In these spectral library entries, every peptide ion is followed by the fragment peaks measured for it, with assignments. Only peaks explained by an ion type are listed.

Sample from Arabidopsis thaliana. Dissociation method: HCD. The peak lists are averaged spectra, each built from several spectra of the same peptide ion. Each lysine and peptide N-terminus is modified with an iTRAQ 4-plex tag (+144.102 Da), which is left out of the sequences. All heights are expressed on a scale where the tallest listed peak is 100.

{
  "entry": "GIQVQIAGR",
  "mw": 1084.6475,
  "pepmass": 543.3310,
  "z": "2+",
  "ions": [[101.071, 10, "imm. Q"], [129.066, 5, "internal-AG"], [145.109, 43, "cleaved tag"], [157.108, 4, "y1-H2O"], [158.092, 33, "y1-NH3"], [174.135, 44, "a1"], [175.119, 45, "y1"], [200.139, 4, "internal-QV-CO"], [202.131, 100, "b1"], [214.155, 7, "internal-IQ-CO"], [215.114, 13, "y2-NH3"], [228.134, 21, "internal-QV"], [232.140, 9, "y2"], [242.150, 11, "internal-IQ"], [286.151, 12, "y3-NH3"], [287.220, 35, "a2"], [303.178, 14, "y3"], [313.183, 3, "internal-QIA"], [315.215, 38, "b2"], [341.218, 7, "internal-IQV"], [356.194, 9, "internal-QVQ"], [399.235, 5, "y4-NH3"], [415.278, 14, "a3"], [416.260, 17, "y4"], [443.273, 78, "b3"], [469.274, 3, "internal-IQVQ"], [527.293, 9, "y5-NH3"], [643.388, 29, "y6"], [653.370, 4, "b5-NH3"], [670.399, 22, "b5"], [754.422, 13, "y7-NH3"], [771.445, 24, "y7"], [884.532, 10, "y8"]]
}
Probability correct: 0.99

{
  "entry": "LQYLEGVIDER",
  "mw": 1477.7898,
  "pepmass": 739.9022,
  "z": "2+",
  "ions": [[136.075, 4, "imm. Y"], [145.108, 45, "cleaved tag"], [157.107, 3, "y1-H2O"], [158.092, 9, "y1-NH3"], [175.118, 45, "y1"], [187.071, 2, "internal-EG"], [217.081, 2, "internal-DE-CO"], [229.118, 2, "internal-ID"], [230.198, 10, "a1"], [243.133, 4, "internal-LE"], [245.076, 3, "internal-DE"], [249.160, 3, "internal-YL-CO"], [258.193, 17, "b1"], [277.156, 1, "internal-YL"], [286.152, 8, "y2-H2O"], [287.134, 13, "y2-NH3"], [300.156, 4, "internal-LEG"], [304.161, 100, "y2"], [358.258, 2, "a2"], [386.251, 23, "b2"], [402.161, 3, "y3-NH3"], [405.209, 2, "internal-QYL"], [419.183, 2, "y3"], [521.320, 11, "a3"], [549.315, 20, "b3"], [634.405, 2, "a4"], [662.396, 4, "b4"], [663.411, 2, "b4 iso1"], [688.362, 10, "y6"], [817.406, 5, "y7"], [848.465, 4, "b6"], [930.486, 4, "y8"], [1093.551, 3, "y9"], [1221.597, 2, "y10"]]
}
Probability correct: 0.99

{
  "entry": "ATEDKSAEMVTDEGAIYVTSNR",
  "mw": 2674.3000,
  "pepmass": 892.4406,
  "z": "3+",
  "ions": [[136.076, 10, "imm. Y"], [145.109, 18, "cleaved tag"], [175.119, 11, "y1"], [188.151, 8, "a1"], [216.146, 10, "b1"], [272.135, 6, "y2-NH3"], [302.099, 6, "internal-DEG"], [376.198, 7, "y3"], [417.233, 7, "b5^2"], [446.238, 8, "b3"], [451.746, 8, "b6-H2O^2"], [460.751, 18, "b6^2"], [477.241, 12, "y4"], [487.266, 9, "b7-H2O^2"], [496.269, 21, "b7^2"], [551.787, 6, "b8-H2O^2"], [560.791, 100, "b8^2"], [576.312, 12, "y5"], [626.310, 32, "b9^2"], [675.849, 6, "b10^2"], [739.376, 26, "y6"], [783.884, 10, "b12^2"], [833.472, 5, "b5"], [852.457, 11, "y7"], [980.518, 10, "y9"], [1091.552, 4, "y10-H2O"], [1109.558, 10, "y10"], [1120.575, 13, "b8"]]
}
Probability correct: 0.99